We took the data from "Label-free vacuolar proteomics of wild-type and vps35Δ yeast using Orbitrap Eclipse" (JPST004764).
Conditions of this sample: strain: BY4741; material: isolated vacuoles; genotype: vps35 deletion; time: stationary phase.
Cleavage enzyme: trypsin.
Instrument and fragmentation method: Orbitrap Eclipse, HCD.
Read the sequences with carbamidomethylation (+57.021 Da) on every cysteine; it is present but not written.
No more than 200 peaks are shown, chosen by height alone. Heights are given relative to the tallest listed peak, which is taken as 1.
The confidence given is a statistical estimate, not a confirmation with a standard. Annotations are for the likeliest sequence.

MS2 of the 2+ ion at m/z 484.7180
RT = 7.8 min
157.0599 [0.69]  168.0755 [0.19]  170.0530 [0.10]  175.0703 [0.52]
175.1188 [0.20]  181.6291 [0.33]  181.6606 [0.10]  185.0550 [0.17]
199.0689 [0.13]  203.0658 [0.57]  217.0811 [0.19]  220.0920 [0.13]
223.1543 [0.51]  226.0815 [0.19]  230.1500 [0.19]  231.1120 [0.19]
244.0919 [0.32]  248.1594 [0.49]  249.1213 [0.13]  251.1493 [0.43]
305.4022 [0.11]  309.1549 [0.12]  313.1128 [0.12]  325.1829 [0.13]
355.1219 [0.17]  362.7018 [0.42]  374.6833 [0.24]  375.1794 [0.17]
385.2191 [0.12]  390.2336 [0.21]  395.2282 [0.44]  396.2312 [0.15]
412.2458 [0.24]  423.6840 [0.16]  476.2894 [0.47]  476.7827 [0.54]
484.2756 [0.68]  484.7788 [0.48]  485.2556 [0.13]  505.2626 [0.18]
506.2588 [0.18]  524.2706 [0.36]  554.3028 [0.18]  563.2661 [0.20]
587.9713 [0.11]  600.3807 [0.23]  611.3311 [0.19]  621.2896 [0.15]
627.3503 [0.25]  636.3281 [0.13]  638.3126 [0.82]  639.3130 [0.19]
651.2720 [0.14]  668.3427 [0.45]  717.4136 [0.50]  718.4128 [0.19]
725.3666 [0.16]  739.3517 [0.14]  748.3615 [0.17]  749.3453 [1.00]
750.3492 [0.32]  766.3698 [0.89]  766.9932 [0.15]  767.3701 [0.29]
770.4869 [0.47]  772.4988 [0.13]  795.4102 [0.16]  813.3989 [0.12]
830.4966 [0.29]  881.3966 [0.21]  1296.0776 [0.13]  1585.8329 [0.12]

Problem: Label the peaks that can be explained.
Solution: 175.0703 = a2, 185.0550 = b2-H2O, 203.0658 = b2, 230.1500 = y2-H2O, 248.1594 = y2, 313.1128 = b3-H2O, 374.6833 = y6-H2O(2+), 375.1794 = y6-NH3(2+), 395.2282 = y3, 396.2312 = y3 13C, 506.2588 = y4-H2O, 524.2706 = y4, 621.2896 = y5-NH3, 638.3126 = y5, 639.3130 = y5 13C, 748.3615 = y6-H2O, 749.3453 = y6-NH3, 750.3492 = y6-NH3 13C, 766.3698 = y6, 767.3701 = y6 13C, 881.3966 = y7

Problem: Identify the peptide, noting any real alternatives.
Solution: SDQNEFTK
ID confidence: 0.99

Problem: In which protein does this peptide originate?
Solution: Oxysterol-binding protein homolog 3 (OSH3, P38713), residues 549 to 556.